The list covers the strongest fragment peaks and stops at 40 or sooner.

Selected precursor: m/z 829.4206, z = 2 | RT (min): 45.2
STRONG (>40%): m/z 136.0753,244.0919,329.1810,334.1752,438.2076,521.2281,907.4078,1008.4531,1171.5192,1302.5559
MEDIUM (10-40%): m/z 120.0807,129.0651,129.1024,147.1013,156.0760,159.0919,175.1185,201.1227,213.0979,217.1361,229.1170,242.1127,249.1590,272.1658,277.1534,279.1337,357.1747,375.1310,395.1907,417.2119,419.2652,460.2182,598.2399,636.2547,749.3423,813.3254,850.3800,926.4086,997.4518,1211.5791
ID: LYGITIALSQC[Carbamidomethyl]PQGH
Est. probability: 99%
Modified residues: carbamidomethylation on C11 | Molecular formula: C73H116N20O22S | Monoisotopic mass: 1656.8294 Da | Bonds covered: 10 of 14 | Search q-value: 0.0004 | Protein: Nidogen-1 (Nid1, P10493) | Location: 1193-1207 | Observed mass: 1656.827 Da
Marked peaks: imm. Y at 136.0753 | y1 at 156.0760 | y2 at 213.0979 | a2 at 249.1590 | b2 at 277.1534 | internal-LSQ at 329.1810 | b3 at 334.1752 | y4 at 438.2076 | y5 at 598.2399 | y7 at 813.3254 | y8 at 926.4086 | y9 at 997.4518 | y11 at 1211.5791

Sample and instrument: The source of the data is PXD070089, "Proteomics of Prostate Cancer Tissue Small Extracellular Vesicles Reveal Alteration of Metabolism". The sample was obtained from Mus musculus. The study compares the proteome of small extracellular vesicles isolated from orthotopic prostate tumours in nude mice with those from normal prostate tissue, to find metabolic changes linked to prostate cancer. Tumours came from implanted luciferase-labelled prostate cancer cells, and tissues were harvested after four weeks. The peptides result from digestion with trypsin. Fragmentation was carried out by HCD, with Q Exactive HF as the instrument.